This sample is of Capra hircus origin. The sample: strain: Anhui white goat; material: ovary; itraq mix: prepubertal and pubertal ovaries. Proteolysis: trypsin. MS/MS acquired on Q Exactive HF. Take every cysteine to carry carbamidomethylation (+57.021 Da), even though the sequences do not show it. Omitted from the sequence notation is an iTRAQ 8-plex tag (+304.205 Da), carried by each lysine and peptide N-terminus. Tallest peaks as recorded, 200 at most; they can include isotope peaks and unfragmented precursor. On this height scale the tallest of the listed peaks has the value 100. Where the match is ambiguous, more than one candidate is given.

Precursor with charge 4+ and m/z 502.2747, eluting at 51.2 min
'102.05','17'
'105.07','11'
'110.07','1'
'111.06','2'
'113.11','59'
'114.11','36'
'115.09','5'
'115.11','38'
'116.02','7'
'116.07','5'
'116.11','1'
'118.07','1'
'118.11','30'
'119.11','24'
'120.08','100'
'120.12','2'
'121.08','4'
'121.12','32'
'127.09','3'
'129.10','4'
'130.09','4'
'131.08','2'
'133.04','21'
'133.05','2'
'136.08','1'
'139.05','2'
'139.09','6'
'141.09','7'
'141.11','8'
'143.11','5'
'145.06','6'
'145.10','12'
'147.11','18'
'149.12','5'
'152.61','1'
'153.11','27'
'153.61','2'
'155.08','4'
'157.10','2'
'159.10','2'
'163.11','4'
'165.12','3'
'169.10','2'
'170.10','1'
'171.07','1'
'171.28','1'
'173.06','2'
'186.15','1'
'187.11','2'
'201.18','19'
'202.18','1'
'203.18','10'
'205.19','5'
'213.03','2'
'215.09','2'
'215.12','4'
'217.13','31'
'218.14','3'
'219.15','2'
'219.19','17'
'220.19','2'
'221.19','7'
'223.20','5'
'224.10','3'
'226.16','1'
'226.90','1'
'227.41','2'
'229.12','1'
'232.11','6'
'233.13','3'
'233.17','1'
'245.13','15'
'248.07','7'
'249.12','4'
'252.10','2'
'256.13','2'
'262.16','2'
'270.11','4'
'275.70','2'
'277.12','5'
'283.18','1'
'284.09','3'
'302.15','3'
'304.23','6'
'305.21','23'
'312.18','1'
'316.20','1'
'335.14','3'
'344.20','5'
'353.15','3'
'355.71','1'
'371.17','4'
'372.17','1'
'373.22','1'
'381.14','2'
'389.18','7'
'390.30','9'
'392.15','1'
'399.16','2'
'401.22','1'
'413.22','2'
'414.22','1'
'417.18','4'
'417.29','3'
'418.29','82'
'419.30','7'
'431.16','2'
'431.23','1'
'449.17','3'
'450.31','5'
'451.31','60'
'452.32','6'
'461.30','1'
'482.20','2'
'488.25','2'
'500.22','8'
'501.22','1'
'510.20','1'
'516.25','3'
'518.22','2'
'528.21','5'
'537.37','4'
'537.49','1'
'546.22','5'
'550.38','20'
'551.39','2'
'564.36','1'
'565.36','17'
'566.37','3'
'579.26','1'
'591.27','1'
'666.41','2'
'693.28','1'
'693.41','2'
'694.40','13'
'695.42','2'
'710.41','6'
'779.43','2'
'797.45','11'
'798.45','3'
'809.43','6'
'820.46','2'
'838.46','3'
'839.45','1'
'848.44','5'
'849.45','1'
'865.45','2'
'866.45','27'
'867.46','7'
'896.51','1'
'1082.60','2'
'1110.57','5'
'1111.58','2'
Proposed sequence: IFEN(deam)GPFVSCVK [99%]
Monoisotopic mass: 2005.0804 Da | Precursor error: -5.3 ppm | Share of listed intensity explained: 52% | Bonds covered: 10 of 11 | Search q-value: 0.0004 | Residues the ladder does not order: P6-F7
Ion assignments: 102.05: immonium E; 113.11: reporter ion; 114.11: reporter ion; 115.11: reporter ion; 116.11: reporter ion; 118.11: reporter ion; 119.11: reporter ion; 120.12: reporter ion; 121.12: reporter ion; 133.04: immonium C(cam); 226.16: y1++; 270.11: internal-N(deam)GP; 275.70: y2++; 302.15: internal-GPF; 305.21: intact tag; 344.20: internal-PFV; 355.71: y3++; 390.30: a1; 417.18: internal-N(deam)GPF; 418.29: b1; 419.30: b1 isotope; 431.23: internal-PFVS; 449.17: internal-FEN(deam)G; 451.31: y1; 537.37: a2; 550.38: y2; 551.39: y2 isotope; 565.36: b2; 566.37: b2 isotope; 666.41: a3; 694.40: b3; 710.41: y3; 779.43: y4-H2O; 797.45: y4; 798.45: y4 isotope; 809.43: b4; 848.44: b5-H2O; 849.45: b5-H2O isotope; 866.45: b5; 867.46: b5 isotope; 896.51: y5; 1110.57: b7; 1111.58: b7 isotope